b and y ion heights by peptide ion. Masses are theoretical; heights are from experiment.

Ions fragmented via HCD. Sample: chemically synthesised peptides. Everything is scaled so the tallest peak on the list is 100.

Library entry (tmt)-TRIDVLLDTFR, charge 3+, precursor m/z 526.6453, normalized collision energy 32
175.119	16 "y1"
244.163	6 "b2^2"
358.219	100 "b4^2"
407.753	7 "b5^2"
423.235	38 "y3"
464.295	9 "b6^2"
520.837	9 "b7^2"
538.262	12 "y4"
578.350	76 "b8^2"
628.874	19 "b9^2"
651.346	15 "y5"
702.408	6 "b10^2"
764.430	12 "y6"
863.499	35 "y7"
927.582	1 "b6"
978.525	1 "y8"

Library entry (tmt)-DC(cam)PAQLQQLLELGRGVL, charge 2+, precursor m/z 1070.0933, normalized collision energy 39
132.102	2 "y1"
231.170	6 "y2"
345.197	100 "b1"
444.293	5 "y4"
501.314	20 "y5"
505.228	54 "b2"
602.281	13 "b3"
614.398	33 "y6"
673.318	30 "b4"
743.441	12 "y7"
801.376	60 "b5"
856.525	10 "y8"
914.460	23 "b6"
926.501	3 "b14^2"
969.609	8 "y9"
1042.519	14 "b7"
1097.668	6 "y10"
1170.578	9 "b8"
1225.726	8 "y11"
1283.661	4 "b9"
1338.810	8 "y12"
1466.869	4 "y13"
1537.906	3 "y14"
1634.959	9 "y15"
1794.990	6 "y16"

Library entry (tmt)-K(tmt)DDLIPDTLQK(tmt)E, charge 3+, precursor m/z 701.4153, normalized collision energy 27
351.731	9 "b2^2"
409.245	34 "b3^2"
465.787	25 "b4^2"
505.318	7 "y2"
522.329	100 "b5^2"
530.298	30 "y7^2"
570.855	2 "b6^2"
586.840	1 "y8^2"
628.369	22 "b7^2"
633.377	12 "y3"
678.892	7 "b8^2"
735.434	6 "b9^2"
746.461	4 "y4"
799.464	4 "b10^2"
817.482	2 "b3"
847.509	11 "y5"
930.566	5 "b4"
962.536	4 "y6"
1043.650	19 "b5"
1059.588	43 "y7"
1172.672	2 "y8"
1285.756	4 "y9"

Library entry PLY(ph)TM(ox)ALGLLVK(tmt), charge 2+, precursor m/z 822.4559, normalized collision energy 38
211.144	28 "b2"
376.276	100 "y1"
454.174	65 "b3"
475.344	45 "y2"
555.221	18 "b4"
588.428	44 "y3"
701.512	17 "y4"
702.257	6 "b5"
758.534	80 "y5"
773.294	11 "b6"
871.618	33 "y6"
942.655	23 "y7"
1089.690	3 "y8"
1190.738	5 "y9"

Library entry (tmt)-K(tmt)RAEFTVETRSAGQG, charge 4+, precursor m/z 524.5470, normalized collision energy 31
204.098	4 "y2"
315.208	15 "b4^3"
364.231	4 "b5^3"
397.913	22 "b6^3"
430.936	25 "b7^3"
472.308	3 "b4^2"
473.950	29 "b8^3"
507.633	4 "b9^3"
545.842	3 "b5^2"
559.666	6 "b10^3"
588.677	4 "b11^3"
596.366	28 "b6^2"
612.356	16 "b12^3"
631.363	100 "b13^3"
645.900	9 "b7^2"
674.049	49 "b14^3"
676.337	10 "y7"
710.422	9 "b8^2"
805.380	13 "y8"
904.448	3 "y9"

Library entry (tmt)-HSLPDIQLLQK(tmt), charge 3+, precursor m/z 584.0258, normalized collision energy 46
184.118	2 "b1^2"
227.634	6 "b2^2"
284.176	4 "b3^2"
367.229	43 "b1"
376.276	65 "y1"
390.216	25 "b5^2"
446.758	2 "b6^2"
454.261	85 "b2"
486.326	8 "y6^2"
504.334	62 "y2"
567.345	88 "b3"
617.418	36 "y3"
664.398	2 "b4"
730.502	13 "y4"
779.425	100 "b5"
858.561	1 "y5"
892.509	11 "b6"
1020.568	4 "b7"

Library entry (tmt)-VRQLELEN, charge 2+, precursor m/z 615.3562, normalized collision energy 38
133.061	31 "y1"
262.103	6 "y2"
329.239	5 "b1"
363.745	10 "b4^2"
375.187	2 "y3"
428.266	100 "b5^2"
484.808	37 "b6^2"
549.329	96 "b7^2"
613.398	3 "b3"
726.482	5 "b4"
855.525	32 "b5"
901.474	4 "y7"
968.609	10 "b6"
1097.652	9 "b7"

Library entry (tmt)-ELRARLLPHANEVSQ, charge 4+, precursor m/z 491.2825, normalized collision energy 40
147.076	52 "y1"
234.108	33 "y2"
285.850	2 "b5^3"
314.703	4 "b3^2"
359.213	20 "b1"
361.240	4 "b7^3"
393.591	21 "b8^3"
428.272	7 "b5^2"
439.277	80 "b9^3"
462.956	35 "b10^3"
472.297	2 "b2"
484.814	4 "b6^2"
500.970	100 "b11^3"
541.356	10 "b7^2"
543.984	40 "b12^3"
589.882	15 "b8^2"
658.412	23 "b9^2"
693.930	5 "b10^2"
750.952	7 "b11^2"
815.473	4 "b12^2"

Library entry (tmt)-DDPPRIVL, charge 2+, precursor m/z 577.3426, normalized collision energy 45
132.102	1 "y1"
231.170	3 "y2"
345.197	31 "b1"
405.719	4 "b5^2"
460.224	100 "b2"
500.355	6 "y4"
557.277	11 "b3"
597.408	5 "y5"
694.461	50 "y6"

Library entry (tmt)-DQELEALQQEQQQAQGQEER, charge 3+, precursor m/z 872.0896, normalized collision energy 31
175.119	7 "y1"
304.162	11 "y2"
433.204	12 "y3"
561.263	8 "y4"
602.298	24 "b3"
618.284	57 "y5"
715.382	13 "b4"
746.343	26 "y6"
817.380	56 "y7"
844.425	64 "b5"
915.462	100 "b6"
945.438	44 "y8"
1028.546	66 "b7"
1073.497	13 "y9"
1156.605	47 "b8"
1201.556	24 "y10"
1284.663	23 "b9"
1330.598	22 "y11"
1458.657	8 "y12"